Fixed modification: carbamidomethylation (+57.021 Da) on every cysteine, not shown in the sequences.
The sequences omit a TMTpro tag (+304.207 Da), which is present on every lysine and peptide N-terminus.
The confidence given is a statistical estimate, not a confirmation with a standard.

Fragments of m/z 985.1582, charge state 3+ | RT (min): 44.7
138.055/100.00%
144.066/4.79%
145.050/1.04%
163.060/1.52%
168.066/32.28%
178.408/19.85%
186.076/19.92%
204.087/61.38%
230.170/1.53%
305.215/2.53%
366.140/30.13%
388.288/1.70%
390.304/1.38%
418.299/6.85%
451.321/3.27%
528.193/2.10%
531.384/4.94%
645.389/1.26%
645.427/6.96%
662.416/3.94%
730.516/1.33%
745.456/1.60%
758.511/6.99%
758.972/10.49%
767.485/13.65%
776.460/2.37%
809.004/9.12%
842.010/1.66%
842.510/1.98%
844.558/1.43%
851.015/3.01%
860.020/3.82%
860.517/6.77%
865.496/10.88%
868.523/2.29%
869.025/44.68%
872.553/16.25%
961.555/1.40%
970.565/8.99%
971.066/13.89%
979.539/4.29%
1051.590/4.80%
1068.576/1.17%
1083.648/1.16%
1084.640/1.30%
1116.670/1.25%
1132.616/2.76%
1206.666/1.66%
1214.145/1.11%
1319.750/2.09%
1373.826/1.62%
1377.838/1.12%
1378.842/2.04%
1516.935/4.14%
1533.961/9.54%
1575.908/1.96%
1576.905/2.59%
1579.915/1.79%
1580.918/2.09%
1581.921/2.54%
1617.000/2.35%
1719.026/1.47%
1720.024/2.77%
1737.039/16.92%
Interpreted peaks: 138.055 [oxonium HexNAc fragment] | 144.066 [oxonium HexNAc fragment] | 168.066 [oxonium HexNAc-2H2O] | 186.076 [oxonium HexNAc-H2O] | 204.087 [oxonium HexNAc] | 305.215 [cleaved tag] | 366.140 [oxonium HexHexNAc] | 390.304 [a_1] | 418.299 [b_1] | 451.321 [y_1] | 528.193 [oxonium Hex2HexNAc] | 531.384 [b_2] | 645.389 [y_3-NH3] | 645.427 [b_3] | 662.416 [y_3] | 730.516 [a_4] | 758.511 [b_4] | 767.485 [Y0++] | 776.460 [y_4] | 844.558 [a_5] | 869.025 [Y1++] | 872.553 [b_5] | 970.565 [Y2++] | 971.066 [Y2++ isotope] | 1051.590 [Y3++] | 1083.648 [b_7] | 1116.670 [y_7] | 1132.616 [Y4++] | 1533.961 [Y0] | 1737.039 [Y1]
Potential peptides:
  LLNINPN(HexNAc3Hex5)K (confidence 90%)
PTMs: an N-glycan of composition HexNAc3Hex5 on N7; Formula: C111[13C]14H211N17[15N]4O58; Protein match: Lysosome-associated membrane glycoprotein 1 (LAMP1, P11279); Protein positions: 255-262; Observed mass: 2952.453 Da

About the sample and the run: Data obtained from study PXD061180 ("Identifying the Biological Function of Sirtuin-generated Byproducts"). Derived from Homo sapiens. Experimental condition: strain: HCT116; material: cell lysate; extract: soluble fraction after 48-58 °C heat gradient; multiplexed treatments: water control, O-acetyl-ADP-ribose, ADP-ribose, nicotinamide, NAD, AMP (1 mM each). Digestion enzyme: trypsin. The measurements used Orbitrap Fusion Lumos as the mass spectrometer and HCD for fragmentation.